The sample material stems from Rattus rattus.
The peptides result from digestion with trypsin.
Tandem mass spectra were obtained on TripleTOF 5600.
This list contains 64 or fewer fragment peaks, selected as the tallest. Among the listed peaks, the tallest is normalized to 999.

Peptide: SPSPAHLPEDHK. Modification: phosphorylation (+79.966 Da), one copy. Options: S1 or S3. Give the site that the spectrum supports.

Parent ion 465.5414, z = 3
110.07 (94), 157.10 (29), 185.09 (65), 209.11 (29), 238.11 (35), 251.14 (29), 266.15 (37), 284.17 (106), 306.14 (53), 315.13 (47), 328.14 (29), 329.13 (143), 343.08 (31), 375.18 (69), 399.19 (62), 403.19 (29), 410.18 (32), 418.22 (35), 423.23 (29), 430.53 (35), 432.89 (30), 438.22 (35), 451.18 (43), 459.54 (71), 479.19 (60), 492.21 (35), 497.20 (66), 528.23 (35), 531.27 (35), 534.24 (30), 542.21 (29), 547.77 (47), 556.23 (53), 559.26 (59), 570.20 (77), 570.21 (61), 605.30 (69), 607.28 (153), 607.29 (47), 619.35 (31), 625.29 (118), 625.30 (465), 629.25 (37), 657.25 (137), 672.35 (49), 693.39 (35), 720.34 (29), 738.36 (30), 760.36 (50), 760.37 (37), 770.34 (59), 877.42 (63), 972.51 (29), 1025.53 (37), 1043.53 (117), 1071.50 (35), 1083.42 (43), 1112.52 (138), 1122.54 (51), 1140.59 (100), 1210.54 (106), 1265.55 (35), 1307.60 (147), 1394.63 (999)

It is S3, and not S1, that fits b2 at 185.09, y10 at 1210.54 and y11 at 1307.60. The modification is placed on S3, which gives SPS[Phospho]PAHLPEDHK.

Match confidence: good
Annotated peaks:
y2: 284.17
y4: 528.23
y5: 625.30
y7(2+): 438.22
y9: 1043.53
y10: 1210.54
y11: 1307.60
b2: 185.09
b6: 657.25
b6(2+): 329.13
b7: 770.34
b10(2+): 556.23
y5-H2O: 607.28
y9-H2O: 1025.53
y11-H3PO4(2+): 605.30
b6-H3PO4: 559.26
b7-H3PO4: 672.35
a2: 157.10
a6: 629.25
parent-H3PO4(3+): 432.89
parent-H2O(3+): 459.54
int. PEDH: 479.19
int. PS[Phospho]PAH: 570.21
immonium H: 110.07